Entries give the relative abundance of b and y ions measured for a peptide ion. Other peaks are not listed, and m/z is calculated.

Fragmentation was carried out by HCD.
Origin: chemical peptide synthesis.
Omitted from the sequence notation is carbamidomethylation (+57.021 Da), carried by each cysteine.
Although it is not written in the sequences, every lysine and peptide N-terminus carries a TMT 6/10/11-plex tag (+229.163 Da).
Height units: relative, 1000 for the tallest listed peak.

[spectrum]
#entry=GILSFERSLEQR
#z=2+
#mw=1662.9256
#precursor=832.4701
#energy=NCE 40
175.1190, int 710 <y1>
287.1917, int 620 <b1>
303.1775, int 1000 <y2>
394.7223, int 40 <y6++>
400.2757, int 680 <b2>
432.2201, int 50 <y3>
513.3598, int 420 <b3>
516.8056, int 90 <b7++>
545.3042, int 100 <y4>
560.3217, int 50 <b8++>
576.2938, int 30 <y9++>
600.3918, int 420 <b4>
616.8636, int 30 <b9++>
632.3362, int 300 <y5>
632.8359, int 40 <y10++>
681.3849, int 210 <b10++>
745.4142, int 150 <b11++>
747.4603, int 260 <b5>
788.4373, int 90 <y6>
876.5028, int 360 <b6>
917.4799, int 30 <y7>
1032.6040, int 50 <b7>
1151.5803, int 40 <y9>
1232.7201, int 40 <b9>
1264.6644, int 30 <y10>
1361.7626, int 210 <b10>
1489.8212, int 290 <b11>

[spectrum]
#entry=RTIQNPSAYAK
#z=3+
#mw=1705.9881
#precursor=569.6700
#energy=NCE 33
193.6393, int 20 <b1++>
244.1631, int 60 <b2++>
300.7052, int 30 <b3++>
305.6917, int 60 <y3++>
364.7345, int 160 <b4++>
376.2757, int 440 <y1>
386.2713, int 30 <b1>
421.7559, int 790 <b5++>
433.2527, int 290 <y6++>
447.3128, int 780 <y2>
470.2823, int 340 <b6++>
487.3190, int 10 <b2>
490.2741, int 40 <y7++>
513.7983, int 1000 <b7++>
549.3169, int 880 <b8++>
600.4031, int 40 <b3>
610.3762, int 840 <y3>
630.8485, int 350 <b9++>
666.3671, int 130 <b10++>
681.4133, int 540 <y4>
728.4617, int 80 <b4>
768.4453, int 250 <y5>
842.5046, int 230 <b5>
865.4981, int 290 <y6>
979.5410, int 40 <y7>
1026.5894, int 20 <b7>
1097.6265, int 60 <b8>
1220.6836, int 10 <y9>
1260.6898, int 10 <b9>

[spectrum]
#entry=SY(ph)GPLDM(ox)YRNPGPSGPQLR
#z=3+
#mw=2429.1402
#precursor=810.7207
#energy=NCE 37
175.1190, int 970 <y1>
288.2030, int 120 <y2>
317.2022, int 300 <b1>
377.7140, int 120 <y7++>
406.2247, int 30 <y8++>
454.7511, int 220 <y9++>
511.7725, int 30 <y10++>
513.3143, int 150 <y4>
560.2319, int 150 <b2>
570.3358, int 230 <y5>
589.8231, int 140 <y11++>
617.2534, int 380 <b3>
657.3679, int 70 <y6>
671.3547, int 340 <y12++>
704.8121, int 60 <b9++>
714.3062, int 50 <b4>
744.8724, int 240 <y13++>
754.4206, int 310 <y7>
761.8336, int 170 <b10++>
802.3859, int 20 <y14++>
827.3902, int 300 <b5>
838.8707, int 100 <b12++>
908.4948, int 1000 <y9>
942.4171, int 830 <b6>
959.4238, int 40 <b15++>
1022.5378, int 280 <y10>
1071.9795, int 30 <b17++>

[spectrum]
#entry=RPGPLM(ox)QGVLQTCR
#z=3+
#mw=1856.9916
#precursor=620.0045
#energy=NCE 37
168.0784, int 10 <y2++>
175.1190, int 560 <y1>
193.6393, int 90 <b1++>
270.6764, int 110 <b3++>
282.6316, int 10 <y4++>
319.2028, int 160 <b4++>
335.1496, int 130 <y2>
339.1736, int 30 <y5++>
375.7448, int 270 <b5++>
386.2713, int 230 <b1>
436.1973, int 310 <y3>
449.2625, int 130 <b6++>
513.2918, int 60 <b7++>
540.3455, int 40 <b3>
541.8026, int 250 <b8++>
564.2559, int 570 <y4>
591.3367, int 350 <b9++>
637.3983, int 60 <b4>
647.8788, int 200 <b10++>
659.8339, int 20 <y11++>
677.3399, int 970 <y5>
711.9081, int 150 <b11++>
736.8710, int 40 <y13++>
750.4824, int 120 <b5>
762.4319, int 40 <b12++>
776.4083, int 310 <y6>
833.4298, int 1000 <y7>
842.4473, int 50 <b13++>
897.5178, int 20 <b6>
961.4884, int 440 <y8>
1108.5238, int 30 <y9>

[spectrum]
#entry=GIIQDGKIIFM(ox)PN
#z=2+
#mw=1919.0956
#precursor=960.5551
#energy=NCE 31
230.1135, int 340 <y2>
287.1917, int 70 <b1>
377.1489, int 70 <y3>
400.2757, int 220 <b2>
513.3598, int 180 <b3>
585.8660, int 100 <b7++>
641.4184, int 210 <b4>
642.4080, int 270 <b8++>
698.9500, int 490 <b9++>
756.4453, int 890 <b5>
772.4843, int 1000 <b10++>
846.0020, int 960 <b11++>
894.5283, int 110 <b12++>
1164.6648, int 160 <y8>
1170.7247, int 50 <b7>
1396.8928, int 60 <b9>

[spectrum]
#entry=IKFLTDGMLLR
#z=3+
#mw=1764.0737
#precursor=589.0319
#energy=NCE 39
175.1190, int 820 <y1>
288.2030, int 40 <y2>
343.2543, int 180 <b1>
350.7597, int 260 <b2++>
401.2871, int 30 <y3>
424.2939, int 350 <b3++>
480.8360, int 290 <b4++>
531.3598, int 110 <b5++>
532.3276, int 20 <y4>
588.8733, int 1000 <b6++>
617.3840, int 750 <b7++>
682.9042, int 780 <b8++>
700.5121, int 20 <b2>
704.3760, int 90 <y6>
711.9207, int 260 <y10++>
739.4463, int 330 <b9++>
795.9883, int 120 <b10++>
847.5806, int 10 <b3>
918.5077, int 80 <y8>
1065.5762, int 80 <y9>